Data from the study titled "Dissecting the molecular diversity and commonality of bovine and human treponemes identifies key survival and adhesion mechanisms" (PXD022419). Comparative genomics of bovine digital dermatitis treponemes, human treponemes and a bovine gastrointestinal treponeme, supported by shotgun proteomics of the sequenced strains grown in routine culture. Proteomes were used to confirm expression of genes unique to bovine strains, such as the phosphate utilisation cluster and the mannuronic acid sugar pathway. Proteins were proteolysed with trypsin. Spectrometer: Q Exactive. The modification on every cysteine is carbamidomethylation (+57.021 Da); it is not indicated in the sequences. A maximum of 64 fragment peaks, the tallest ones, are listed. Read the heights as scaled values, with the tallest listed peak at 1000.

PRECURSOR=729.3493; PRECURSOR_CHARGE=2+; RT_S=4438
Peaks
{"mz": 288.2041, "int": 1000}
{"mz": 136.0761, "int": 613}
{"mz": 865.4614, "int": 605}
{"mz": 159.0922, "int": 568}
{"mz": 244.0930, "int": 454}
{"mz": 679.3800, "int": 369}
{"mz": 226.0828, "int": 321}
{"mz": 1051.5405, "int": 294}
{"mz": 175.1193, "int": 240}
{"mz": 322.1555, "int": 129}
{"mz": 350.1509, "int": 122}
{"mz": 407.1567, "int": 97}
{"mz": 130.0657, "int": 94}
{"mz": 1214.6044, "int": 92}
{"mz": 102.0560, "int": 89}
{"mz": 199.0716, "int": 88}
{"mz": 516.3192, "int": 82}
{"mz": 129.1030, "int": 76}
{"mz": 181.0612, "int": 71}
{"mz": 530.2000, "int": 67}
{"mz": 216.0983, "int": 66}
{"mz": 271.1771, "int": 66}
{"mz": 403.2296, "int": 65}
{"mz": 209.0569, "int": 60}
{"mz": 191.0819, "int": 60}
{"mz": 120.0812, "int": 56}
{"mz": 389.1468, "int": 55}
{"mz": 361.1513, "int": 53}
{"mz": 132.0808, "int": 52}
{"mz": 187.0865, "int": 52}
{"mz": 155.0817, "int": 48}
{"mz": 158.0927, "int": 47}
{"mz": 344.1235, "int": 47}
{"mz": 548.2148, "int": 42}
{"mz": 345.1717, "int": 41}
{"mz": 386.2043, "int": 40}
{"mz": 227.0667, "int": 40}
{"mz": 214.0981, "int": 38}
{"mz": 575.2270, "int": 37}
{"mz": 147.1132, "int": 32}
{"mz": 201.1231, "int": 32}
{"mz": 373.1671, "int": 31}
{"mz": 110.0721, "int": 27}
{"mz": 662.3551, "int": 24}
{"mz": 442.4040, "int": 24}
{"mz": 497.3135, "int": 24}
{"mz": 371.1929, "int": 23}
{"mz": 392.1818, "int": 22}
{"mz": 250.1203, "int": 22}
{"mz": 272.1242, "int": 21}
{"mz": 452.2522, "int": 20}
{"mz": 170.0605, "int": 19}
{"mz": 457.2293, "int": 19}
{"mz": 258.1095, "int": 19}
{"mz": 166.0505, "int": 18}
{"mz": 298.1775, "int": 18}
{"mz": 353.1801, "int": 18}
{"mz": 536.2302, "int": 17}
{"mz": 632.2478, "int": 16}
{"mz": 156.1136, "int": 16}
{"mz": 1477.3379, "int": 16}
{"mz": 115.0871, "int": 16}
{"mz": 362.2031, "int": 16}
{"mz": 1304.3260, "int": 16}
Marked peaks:
y2	288.2041
imm Y	136.0761
y6	865.4614
imm W	159.0922
b2	244.0930
y5	679.3800
b2-18	226.0828
y7	1051.5405
y1	175.1193
int. YW-28	322.1555
int. YW	350.1509
b3	407.1567
y8	1214.6044
a1	102.0560
y4	516.3192
a2	216.0983
y2-17	271.1771
y3	403.2296
b3-18	389.1468
y1-17	158.0927
int. WW-28	345.1717
y3-17	386.2043
b2-17	227.0667
b4-18	575.2270
int. WW	373.1671
y5-17	662.3551
int. YLD	392.1818
int. YWW	536.2302
Ranked matches:
1) ENYWWYLDLR - 0.99
Theoretical neutral mass: 1456.6776 Da
Intensity explained: 81%
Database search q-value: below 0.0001
Protein match: Asparagine--tRNA ligase (asnS, A0AAE6M6Y3)
Protein positions: 422-431
Observed mass: 1456.684 Da
Order not shown by the fragments: E1-N2